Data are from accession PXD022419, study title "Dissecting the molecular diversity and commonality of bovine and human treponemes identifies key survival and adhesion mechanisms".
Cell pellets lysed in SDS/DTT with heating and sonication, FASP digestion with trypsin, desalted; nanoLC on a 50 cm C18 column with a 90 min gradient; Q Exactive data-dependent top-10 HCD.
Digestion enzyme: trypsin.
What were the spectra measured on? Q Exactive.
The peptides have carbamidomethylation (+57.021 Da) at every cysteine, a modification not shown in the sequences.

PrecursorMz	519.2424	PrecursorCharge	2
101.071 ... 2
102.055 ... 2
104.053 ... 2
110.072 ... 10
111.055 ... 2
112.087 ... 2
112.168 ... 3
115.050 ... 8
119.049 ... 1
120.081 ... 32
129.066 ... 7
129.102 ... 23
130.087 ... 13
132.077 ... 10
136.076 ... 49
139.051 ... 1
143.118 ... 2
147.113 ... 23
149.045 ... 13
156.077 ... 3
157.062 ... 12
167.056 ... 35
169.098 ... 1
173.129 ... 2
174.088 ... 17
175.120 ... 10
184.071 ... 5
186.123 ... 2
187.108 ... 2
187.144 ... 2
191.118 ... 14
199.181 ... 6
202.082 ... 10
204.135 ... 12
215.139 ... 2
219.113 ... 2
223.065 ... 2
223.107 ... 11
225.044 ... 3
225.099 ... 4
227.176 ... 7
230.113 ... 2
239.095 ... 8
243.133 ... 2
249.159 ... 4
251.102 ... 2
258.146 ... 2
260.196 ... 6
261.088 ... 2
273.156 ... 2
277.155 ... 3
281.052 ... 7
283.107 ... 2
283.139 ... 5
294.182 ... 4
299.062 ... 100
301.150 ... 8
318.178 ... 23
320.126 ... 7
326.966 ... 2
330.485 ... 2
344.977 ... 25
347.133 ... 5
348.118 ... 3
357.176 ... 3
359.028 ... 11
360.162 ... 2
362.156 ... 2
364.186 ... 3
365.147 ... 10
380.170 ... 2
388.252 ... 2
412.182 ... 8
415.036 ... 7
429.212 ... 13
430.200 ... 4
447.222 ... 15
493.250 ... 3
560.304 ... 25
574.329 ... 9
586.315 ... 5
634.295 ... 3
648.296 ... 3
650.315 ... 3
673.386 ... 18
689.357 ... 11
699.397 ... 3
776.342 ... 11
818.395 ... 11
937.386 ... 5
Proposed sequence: NCLDM[+15.9949]AGIK (90%)
Calculated monoisotopic mass: 1036.4682 Da | Mass error: +2.0 ppm | Share of listed intensity explained: 10% | Bond coverage: 4 of 8 | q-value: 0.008 | Measured neutral mass: 1036.470 Da
Peak identities:
104.053	imm M
129.102	y1-H2O
130.087	y1-NH3
147.113	y1
260.196	y2
388.252	y4
586.315	y6-CH4SO
650.315	y6
Likely interfering peptide: NSYLIENGK, 2+, precursor 519.27. Ions: b2 202.082, y2 204.135, y3 318.178, b3 365.147, y4 447.222, y5 560.304, y6 673.386